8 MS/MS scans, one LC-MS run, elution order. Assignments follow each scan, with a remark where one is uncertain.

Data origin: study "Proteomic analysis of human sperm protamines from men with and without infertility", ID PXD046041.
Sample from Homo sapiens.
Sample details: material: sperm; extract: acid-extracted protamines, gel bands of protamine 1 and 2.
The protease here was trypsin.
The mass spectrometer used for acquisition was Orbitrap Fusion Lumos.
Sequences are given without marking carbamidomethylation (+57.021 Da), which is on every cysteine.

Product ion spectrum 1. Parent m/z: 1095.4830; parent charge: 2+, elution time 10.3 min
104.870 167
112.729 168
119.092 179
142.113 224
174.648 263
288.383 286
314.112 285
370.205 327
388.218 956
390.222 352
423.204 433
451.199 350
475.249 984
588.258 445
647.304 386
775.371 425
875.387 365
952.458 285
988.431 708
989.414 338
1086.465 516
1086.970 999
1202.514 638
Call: GGQAHHGTQNPSQDQGN(deam)SPSGK (85%)
Modifications: deamidation on N17
Calculated monoisotopic mass: 2188.9482 Da
Precursor error: +1.5 ppm
Backbone bonds with an ion: 7 of 21
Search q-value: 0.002
Organism: Homo sapiens
Fragment assignments: 370.205 y4-H2O | 388.218 y4 | 451.199 b5 | 475.249 y5 | 588.258 b6 | 647.304 y7 | 775.371 y8 | 988.431 b10 | 1086.465 prec-H2O++ | 1086.970 prec-NH3++ | 1202.514 y12

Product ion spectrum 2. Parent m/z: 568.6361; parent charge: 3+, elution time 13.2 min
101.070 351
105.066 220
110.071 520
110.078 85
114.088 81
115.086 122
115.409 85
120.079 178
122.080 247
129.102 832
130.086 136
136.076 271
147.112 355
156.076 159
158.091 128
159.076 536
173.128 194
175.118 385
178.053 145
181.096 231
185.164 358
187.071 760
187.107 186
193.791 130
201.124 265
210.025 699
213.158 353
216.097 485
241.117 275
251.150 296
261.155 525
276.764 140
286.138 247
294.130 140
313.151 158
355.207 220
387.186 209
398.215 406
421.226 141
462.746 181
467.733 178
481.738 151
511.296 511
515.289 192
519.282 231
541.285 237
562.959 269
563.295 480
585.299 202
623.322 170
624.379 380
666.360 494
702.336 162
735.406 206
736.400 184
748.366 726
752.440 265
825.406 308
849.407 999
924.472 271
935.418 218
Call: SQ(deam)RHLGGSQQLLHNK (90%)
Modifications: deamidation on Q2
Calculated monoisotopic mass: 1702.8863 Da
Precursor error: +0.1 ppm
Backbone bonds with an ion: 8 of 14
Organism: Homo sapiens
Fragment assignments: 101.070 immonium Q | 110.071 immonium H | 129.102 y1-H2O | 130.086 y1-NH3 | 147.112 y1 | 261.155 y2 | 398.215 y3 | 511.296 y4 | 541.285 y10++ | 562.959 prec-NH3+++ | 563.295 prec-NH3+++ iso1 | 623.322 b5 | 624.379 y5 | 666.360 y12++ | 735.406 y6-NH3 | 752.440 y6

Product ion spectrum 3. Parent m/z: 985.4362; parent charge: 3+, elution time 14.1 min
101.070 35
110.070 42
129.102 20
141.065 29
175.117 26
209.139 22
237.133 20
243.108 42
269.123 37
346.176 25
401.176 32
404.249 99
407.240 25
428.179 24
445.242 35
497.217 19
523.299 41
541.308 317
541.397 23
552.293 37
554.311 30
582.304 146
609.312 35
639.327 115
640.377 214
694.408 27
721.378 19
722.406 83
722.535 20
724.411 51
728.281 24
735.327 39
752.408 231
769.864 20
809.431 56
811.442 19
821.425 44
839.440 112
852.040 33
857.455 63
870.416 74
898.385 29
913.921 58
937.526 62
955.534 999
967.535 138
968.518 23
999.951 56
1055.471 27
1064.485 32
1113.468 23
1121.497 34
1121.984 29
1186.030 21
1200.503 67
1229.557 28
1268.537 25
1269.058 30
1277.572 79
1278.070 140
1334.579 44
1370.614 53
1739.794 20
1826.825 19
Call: GTQNPSQDQGN(deam)SPSGKGISSQYSNTEER (85%)
Modifications: deamidation on N11
Calculated monoisotopic mass: 2953.2922 Da
Precursor error: -1.8 ppm
Backbone bonds with an ion: 12 of 27
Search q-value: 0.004
Organism: Homo sapiens
Fragment assignments: 101.070 immonium Q | 141.065 b2-H2O | 175.117 y1 | 269.123 b3-H2O | 401.176 b4 | 735.327 y6 | 769.864 y14-NH3++ | 870.416 y16++ | 898.385 y7 | 913.921 y17++ | 999.951 y19++ | 1055.471 y20-NH3++ | 1113.468 y9 | 1121.497 y21++ | 1200.503 y10 | 1268.537 y24-H2O++ | 1269.058 y24-NH3++ | 1277.572 y24++ | 1278.070 y24++ iso1 | 1334.579 y25++ | 1370.614 y12 | 1739.794 y16 | 1826.825 y17

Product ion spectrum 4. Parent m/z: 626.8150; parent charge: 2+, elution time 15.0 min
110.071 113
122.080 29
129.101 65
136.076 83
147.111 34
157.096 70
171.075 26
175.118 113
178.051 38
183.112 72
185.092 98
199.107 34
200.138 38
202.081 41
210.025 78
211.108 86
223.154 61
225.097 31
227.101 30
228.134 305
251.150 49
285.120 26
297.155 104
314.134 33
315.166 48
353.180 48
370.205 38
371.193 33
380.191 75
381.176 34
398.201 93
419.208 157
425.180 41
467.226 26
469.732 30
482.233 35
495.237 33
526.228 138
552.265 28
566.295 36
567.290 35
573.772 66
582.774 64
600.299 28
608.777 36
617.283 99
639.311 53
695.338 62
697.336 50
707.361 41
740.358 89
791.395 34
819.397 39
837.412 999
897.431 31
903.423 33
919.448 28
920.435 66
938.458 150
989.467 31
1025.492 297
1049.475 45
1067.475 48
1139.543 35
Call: LNSTPTITSM(diox)R (90%)
Modifications: dioxidation on M10
Calculated monoisotopic mass: 1251.6129 Da
Precursor error: +2.0 ppm
Backbone bonds with an ion: 9 of 10
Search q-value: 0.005
Organism: Homo sapiens
Fragment assignments: 175.118 y1 | 199.107 int. TP | 200.138 a2 | 202.081 int. NS | 211.108 b2-NH3 | 228.134 b2 | 297.155 b3-H2O | 315.166 b3 | 398.201 b4-H2O | 419.208 y7++ | 425.180 y3 | 469.732 y8++ | 526.228 y4 | 639.311 y5 | 740.358 y6 | 819.397 y7-H2O | 837.412 y7 | 938.458 y8 | 1025.492 y9 | 1139.543 y10

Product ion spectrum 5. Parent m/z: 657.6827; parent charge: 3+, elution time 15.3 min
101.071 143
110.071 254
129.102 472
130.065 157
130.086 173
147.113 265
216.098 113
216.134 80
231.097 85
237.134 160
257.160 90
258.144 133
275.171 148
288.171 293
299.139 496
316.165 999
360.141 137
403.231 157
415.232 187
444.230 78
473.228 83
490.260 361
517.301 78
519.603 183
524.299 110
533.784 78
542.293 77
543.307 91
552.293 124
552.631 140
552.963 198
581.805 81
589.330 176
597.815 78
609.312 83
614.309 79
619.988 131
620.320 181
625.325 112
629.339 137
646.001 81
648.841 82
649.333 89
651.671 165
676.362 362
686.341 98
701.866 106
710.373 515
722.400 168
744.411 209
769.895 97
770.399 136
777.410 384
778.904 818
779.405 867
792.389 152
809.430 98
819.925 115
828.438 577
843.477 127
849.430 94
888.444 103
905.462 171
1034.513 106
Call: LW(ox)VHGLSKEQTSVSGAQK (75%)
Fragment assignments: 101.071 immonium Q | 110.071 immonium H | 129.102 y1-H2O | 130.086 y1-NH3 | 147.113 y1 | 216.098 int. SGA | 216.134 int. SK | 237.134 int. VH | 257.160 y2-H2O | 258.144 y2-NH3 | 275.171 y2 | 288.171 a2 | 316.165 b2 | 403.231 y4 | 415.232 b3 | 444.230 y9-H2O++ | 490.260 y5 | 519.603 y15+++ | 524.299 a4 | 533.784 b9++ | 552.293 b4 | 552.631 y16+++ | 552.963 y16+++ iso1 | 581.805 y11++ | 589.330 y6 | 597.815 b10++ | 609.312 b5 | 619.988 y17+++ | 620.320 y17+++ iso1 | 625.325 y12++ | 651.671 prec-H2O+++ | 676.362 y7 | 701.866 y14-NH3++ | 710.373 y14++ | 722.400 b6 | 769.895 y15-H2O++ | 770.399 y15-NH3++ | 777.410 y8 | 778.904 y15++ | 779.405 y15++ iso1 | 809.430 b7 | 819.925 y16-NH3++ | 828.438 y16++ | 888.444 y9-NH3 | 905.462 y9 | 1034.513 y10

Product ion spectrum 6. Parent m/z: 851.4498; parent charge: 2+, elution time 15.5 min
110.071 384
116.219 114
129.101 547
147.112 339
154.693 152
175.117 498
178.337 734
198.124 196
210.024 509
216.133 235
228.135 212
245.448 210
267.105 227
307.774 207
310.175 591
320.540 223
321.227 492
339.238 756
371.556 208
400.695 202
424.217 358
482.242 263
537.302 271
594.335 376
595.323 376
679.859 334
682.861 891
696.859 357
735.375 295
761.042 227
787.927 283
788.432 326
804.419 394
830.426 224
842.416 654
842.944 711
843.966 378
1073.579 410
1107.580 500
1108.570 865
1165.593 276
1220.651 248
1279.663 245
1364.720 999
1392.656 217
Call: SKQ(deam)HLGGSQQLLNYK (90%)
Modifications: deamidation on Q3
Calculated monoisotopic mass: 1700.8846 Da
Precursor error: +0.3 ppm
Backbone bonds with an ion: 7 of 14
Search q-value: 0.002
Organism: Homo sapiens
Fragment assignments: 110.071 immonium H | 129.101 y1-H2O | 147.112 y1 | 198.124 b2-H2O | 216.133 b2 | 228.135 int. LGG | 310.175 y2 | 424.217 y3 | 482.242 b4 | 537.302 y4 | 595.323 b5 | 696.859 b13++ | 735.375 y13-NH3++ | 842.944 prec-NH3++ | 1107.580 y10 | 1165.593 b11 | 1220.651 y11

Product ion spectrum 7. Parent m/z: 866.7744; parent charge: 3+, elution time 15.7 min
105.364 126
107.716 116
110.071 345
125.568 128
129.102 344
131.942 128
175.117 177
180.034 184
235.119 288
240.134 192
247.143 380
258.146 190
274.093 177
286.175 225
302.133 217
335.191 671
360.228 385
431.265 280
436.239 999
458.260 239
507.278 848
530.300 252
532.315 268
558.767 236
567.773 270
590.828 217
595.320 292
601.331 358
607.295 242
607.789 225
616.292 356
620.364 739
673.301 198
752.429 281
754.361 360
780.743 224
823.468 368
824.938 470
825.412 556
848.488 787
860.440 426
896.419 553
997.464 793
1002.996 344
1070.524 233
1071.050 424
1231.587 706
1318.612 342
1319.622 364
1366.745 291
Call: KESIHSIQGSIVSPHTAATNGGYSR via the M+1 peak (90%)
Modifications: none
Calculated monoisotopic mass: 2596.2994 Da
Backbone bonds with an ion: 11 of 24
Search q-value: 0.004
Organism: Homo sapiens
Fragment assignments: 110.071 immonium H | 175.117 y1 | 240.134 b2-H2O | 258.146 b2 | 458.260 b4 | 558.767 y11-H2O++ | 567.773 y11++ | 590.828 b11++ | 595.320 b5 | 607.295 y12-H2O++ | 607.789 y12-NH3++ | 616.292 y12++ | 754.361 y7 | 860.440 prec-H2O+++ | 896.419 y9 | 997.464 y10 | 1070.524 y21++ | 1231.587 y12 | 1318.612 y13 | 1319.622 y13 iso1 | 1366.745 b13

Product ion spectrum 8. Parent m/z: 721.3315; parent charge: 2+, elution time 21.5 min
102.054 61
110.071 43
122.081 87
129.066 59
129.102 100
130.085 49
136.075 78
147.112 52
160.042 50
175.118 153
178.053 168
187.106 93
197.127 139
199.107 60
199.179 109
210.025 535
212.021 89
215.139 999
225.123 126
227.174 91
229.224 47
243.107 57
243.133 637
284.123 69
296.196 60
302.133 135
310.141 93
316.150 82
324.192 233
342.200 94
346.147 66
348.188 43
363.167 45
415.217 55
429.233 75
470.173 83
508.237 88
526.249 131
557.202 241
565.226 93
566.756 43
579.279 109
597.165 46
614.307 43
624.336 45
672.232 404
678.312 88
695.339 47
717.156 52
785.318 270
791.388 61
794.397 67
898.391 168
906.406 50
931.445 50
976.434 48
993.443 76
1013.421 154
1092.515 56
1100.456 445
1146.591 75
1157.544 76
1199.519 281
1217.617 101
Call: EIVSDLIDSCM(diox)K (90%)
Modifications: dioxidation on M11
Calculated monoisotopic mass: 1440.6476 Da
Precursor error: +0.6 ppm
Backbone bonds with an ion: 10 of 11
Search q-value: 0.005
Organism: Homo sapiens
Fragment assignments: 102.054 a1 | 129.102 y1-H2O | 130.085 y1-NH3 | 147.112 y1 | 187.106 int. VS | 199.179 int. LI-CO | 215.139 a2 | 225.123 b2-H2O | 227.174 int. LI | 243.133 b2 | 284.123 int. VSD-H2O | 302.133 int. VSD | 310.141 y2 | 316.150 int. SDL | 324.192 b3-H2O | 342.200 b3 | 415.217 int. IVSD | 429.233 b4 | 470.173 y3 | 526.249 b5-H2O | 557.202 y4 | 672.232 y5 | 785.318 y6 | 898.391 y7 | 1013.421 y8 | 1100.456 y9 | 1199.519 y10